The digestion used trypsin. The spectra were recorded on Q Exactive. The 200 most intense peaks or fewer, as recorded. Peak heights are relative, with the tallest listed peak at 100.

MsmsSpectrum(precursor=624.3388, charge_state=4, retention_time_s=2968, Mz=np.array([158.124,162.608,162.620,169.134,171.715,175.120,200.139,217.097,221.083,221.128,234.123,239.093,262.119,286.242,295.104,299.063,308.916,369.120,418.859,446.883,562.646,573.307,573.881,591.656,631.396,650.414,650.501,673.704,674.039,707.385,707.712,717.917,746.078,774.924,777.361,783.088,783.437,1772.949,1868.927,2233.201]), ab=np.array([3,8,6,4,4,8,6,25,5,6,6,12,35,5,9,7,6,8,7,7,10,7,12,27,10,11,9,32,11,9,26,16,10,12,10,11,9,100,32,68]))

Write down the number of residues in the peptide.
The peptide has 21 residues.

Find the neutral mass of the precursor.
Using (m/z − 1.00728) × 4, the mass is 2493.326 Da.

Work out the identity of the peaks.
y15 1772.95
y19 2233.20
b2 262.12
y17+++ 673.70
y15+++ 591.66
y13++ 774.92
y9++ 573.88
y20+++ 783.09
y17+++ iso1 674.04
y14+++ 562.65
y10++ 631.40
y18+++ 707.39
y1 175.12
a2 234.12

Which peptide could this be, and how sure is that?
* FNLTFVSHDGDDKKRPVIIHR	high, 99%

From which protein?
threonine--tRNA ligase (LOC113078843, A0A6P6NFJ7, Carassius auratus), residues 566 to 586 (other genes whose proteins hold it: 1).

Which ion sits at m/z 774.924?
It is y13++ at m/z 774.924: the last 13 residues (DGDDKKRPVIIHR), charge 2+.

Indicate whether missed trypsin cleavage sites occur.
The peptide has 2, after K13 and K14.

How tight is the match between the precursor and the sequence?
Compared with the calculated m/z (624.3383), the error amounts to +0.8 ppm.